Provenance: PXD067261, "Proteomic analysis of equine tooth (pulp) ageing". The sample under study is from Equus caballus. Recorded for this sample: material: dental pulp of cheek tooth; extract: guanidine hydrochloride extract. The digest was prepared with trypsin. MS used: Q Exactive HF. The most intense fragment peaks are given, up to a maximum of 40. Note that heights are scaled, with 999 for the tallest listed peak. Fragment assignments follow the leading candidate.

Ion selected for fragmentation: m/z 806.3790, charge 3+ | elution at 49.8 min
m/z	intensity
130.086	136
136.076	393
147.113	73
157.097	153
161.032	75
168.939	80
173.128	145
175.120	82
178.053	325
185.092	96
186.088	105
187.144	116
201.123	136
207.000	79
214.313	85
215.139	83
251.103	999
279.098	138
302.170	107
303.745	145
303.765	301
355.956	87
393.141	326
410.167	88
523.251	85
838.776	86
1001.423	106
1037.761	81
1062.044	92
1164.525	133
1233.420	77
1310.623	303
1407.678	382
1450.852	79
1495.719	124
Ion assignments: 147.113 (y1 +K) | 1310.623 (y11) | 1407.678 (y12 +P) | 279.098 (b2 +DY) | 393.141 (b3 +N) | 130.086 (y1-NH3) | 251.103 (a2) | 157.097 (int(SP-CO)) | 173.128 (int(IS-CO)) | 185.092 (int(SP)) | 186.088 (int(NA)) | 187.144 (int(TI-CO)) | 201.123 (int(IS)) | 215.139 (int(TI)) | 302.170 (int(STI)) | 136.076 (imm(Y))
Candidates: {"DYNASASTISPPSSMEEDKFIK": "weak, 60%", "something unlisted": "weak, 40%"}